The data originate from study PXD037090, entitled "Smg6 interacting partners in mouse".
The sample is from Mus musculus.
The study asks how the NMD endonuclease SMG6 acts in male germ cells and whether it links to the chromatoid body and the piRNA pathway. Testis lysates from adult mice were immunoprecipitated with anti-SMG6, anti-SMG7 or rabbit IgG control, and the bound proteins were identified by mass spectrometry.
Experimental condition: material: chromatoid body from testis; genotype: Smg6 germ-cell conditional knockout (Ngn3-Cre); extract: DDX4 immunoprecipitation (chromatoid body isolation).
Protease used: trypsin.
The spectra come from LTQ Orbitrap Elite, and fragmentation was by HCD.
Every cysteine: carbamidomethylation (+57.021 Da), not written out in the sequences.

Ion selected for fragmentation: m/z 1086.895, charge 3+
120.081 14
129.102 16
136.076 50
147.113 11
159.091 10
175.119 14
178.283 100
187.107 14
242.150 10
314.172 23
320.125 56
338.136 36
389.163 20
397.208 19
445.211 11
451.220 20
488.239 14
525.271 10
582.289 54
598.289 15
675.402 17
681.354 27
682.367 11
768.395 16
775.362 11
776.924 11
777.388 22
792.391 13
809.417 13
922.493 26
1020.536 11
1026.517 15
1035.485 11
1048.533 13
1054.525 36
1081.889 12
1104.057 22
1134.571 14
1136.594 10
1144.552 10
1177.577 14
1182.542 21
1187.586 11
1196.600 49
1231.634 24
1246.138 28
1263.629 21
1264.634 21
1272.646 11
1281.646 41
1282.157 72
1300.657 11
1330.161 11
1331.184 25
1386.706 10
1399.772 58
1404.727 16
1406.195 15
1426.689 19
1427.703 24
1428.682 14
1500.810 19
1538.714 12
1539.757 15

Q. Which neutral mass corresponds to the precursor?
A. It comes to 3257.663 Da, via (m/z − 1.00728) × 3.

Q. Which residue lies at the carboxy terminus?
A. K = lysine.

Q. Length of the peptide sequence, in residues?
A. It contains 30 residues.

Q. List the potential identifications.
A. {"SSYLFVAVGQVGGACRDVQQTILQVGQYSK": "99%"}

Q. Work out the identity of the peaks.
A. y1 (147.113), y3 (397.208), y4 (525.271), y5 (582.289), y6 (681.354), y7 (809.417), y8 (922.493), y19 2+ (1054.525), y20 2+ (1104.057), y22 2+ (1196.600), y23 2+ (1246.138), y24 2+ (1281.646), y25 2+ (1331.184), y26 2+ (1404.727), b3 (338.136), b4 (451.220), b5 (598.289), b7 (768.395), y1-H2O (129.102), y7-NH3 (792.391), y22-H2O 2+ (1187.586), y24-H2O 2+ (1272.646), b3-H2O (320.125), b11-NH3 (1134.571), int. LQ (242.150), imm. F (120.081), imm. Y (136.076), y24 2+ isotope (1282.157)